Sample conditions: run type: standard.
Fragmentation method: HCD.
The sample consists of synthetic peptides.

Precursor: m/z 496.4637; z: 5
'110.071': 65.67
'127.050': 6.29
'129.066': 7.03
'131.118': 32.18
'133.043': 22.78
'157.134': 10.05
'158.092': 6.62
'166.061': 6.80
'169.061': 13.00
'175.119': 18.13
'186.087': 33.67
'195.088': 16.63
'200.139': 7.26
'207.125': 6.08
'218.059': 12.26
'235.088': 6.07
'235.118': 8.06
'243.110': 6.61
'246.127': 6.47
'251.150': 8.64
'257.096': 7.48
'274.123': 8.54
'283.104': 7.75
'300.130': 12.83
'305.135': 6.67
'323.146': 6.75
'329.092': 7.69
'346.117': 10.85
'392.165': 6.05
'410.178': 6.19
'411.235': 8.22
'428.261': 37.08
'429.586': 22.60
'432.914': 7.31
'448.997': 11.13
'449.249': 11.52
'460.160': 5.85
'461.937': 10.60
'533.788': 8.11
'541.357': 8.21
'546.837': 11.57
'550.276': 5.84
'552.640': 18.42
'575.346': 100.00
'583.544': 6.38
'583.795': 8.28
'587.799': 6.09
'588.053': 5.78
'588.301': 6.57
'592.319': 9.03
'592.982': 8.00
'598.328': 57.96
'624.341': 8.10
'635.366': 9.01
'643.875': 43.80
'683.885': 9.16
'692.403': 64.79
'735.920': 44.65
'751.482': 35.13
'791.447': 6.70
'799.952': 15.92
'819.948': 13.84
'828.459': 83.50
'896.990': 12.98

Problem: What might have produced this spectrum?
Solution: LC[Carbamidomethyl]GQNLHGQSPHGQGRPLLPVGR (prob. 0.99)

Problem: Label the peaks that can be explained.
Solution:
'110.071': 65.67 [imm H]
'127.050': 6.29 [?]
'129.066': 7.03 [?]
'131.118': 32.18 [?]
'133.043': 22.78 [imm C(cam)]
'157.134': 10.05 [?]
'158.092': 6.62 [y1-NH3]
'166.061': 6.80 [?]
'169.061': 13.00 [?]
'175.119': 18.13 [y1]
'186.087': 33.67 [int. GQ]
'195.088': 16.63 [int. HG]
'200.139': 7.26 [?]
'207.125': 6.08 [int. PH-CO]
'218.059': 12.26 [int. C[Carbamidomethyl]G]
'235.088': 6.07 [?]
'235.118': 8.06 [int. PH]
'243.110': 6.61 [int. QN]
'246.127': 6.47 [a2]
'251.150': 8.64 [int. LH]
'257.096': 7.48 [?]
'274.123': 8.54 [b2]
'283.104': 7.75 [?]
'300.130': 12.83 [int. GQN]
'305.135': 6.67 [?]
'323.146': 6.75 [int. HGQ]
'329.092': 7.69 [?]
'346.117': 10.85 [int. C[Carbamidomethyl]GQ]
'392.165': 6.05 [?]
'410.178': 6.19 [int. HGQS]
'411.235': 8.22 [y4-NH3]
'428.261': 37.08 [y4]
'429.586': 22.60 [y12^3+]
'432.914': 7.31 [?]
'448.997': 11.13 [?]
'449.249': 11.52 [?]
'460.160': 5.85 [int. C[Carbamidomethyl]GQN]
'461.937': 10.60 [y13^3+]
'533.788': 8.11 [?]
'541.357': 8.21 [?]
'546.837': 11.57 [y10^2+]
'550.276': 5.84 [?]
'552.640': 18.42 [y16^3+]
'575.346': 100.00 [y11^2+]
'583.544': 6.38 [?]
'583.795': 8.28 [?]
'587.799': 6.09 [?]
'588.053': 5.78 [?]
'588.301': 6.57 [?]
'592.319': 9.03 [?]
'592.982': 8.00 [?]
'598.328': 57.96 [y17^3+]
'624.341': 8.10 [?]
'635.366': 9.01 [y12-NH3^2+]
'643.875': 43.80 [y12^2+]
'683.885': 9.16 [y13-NH3^2+]
'692.403': 64.79 [y13^2+]
'735.920': 44.65 [y14^2+]
'751.482': 35.13 [y7]
'791.447': 6.70 [?]
'799.952': 15.92 [y15^2+]
'819.948': 13.84 [y16-NH3^2+]
'828.459': 83.50 [y16^2+]
'896.990': 12.98 [y17^2+]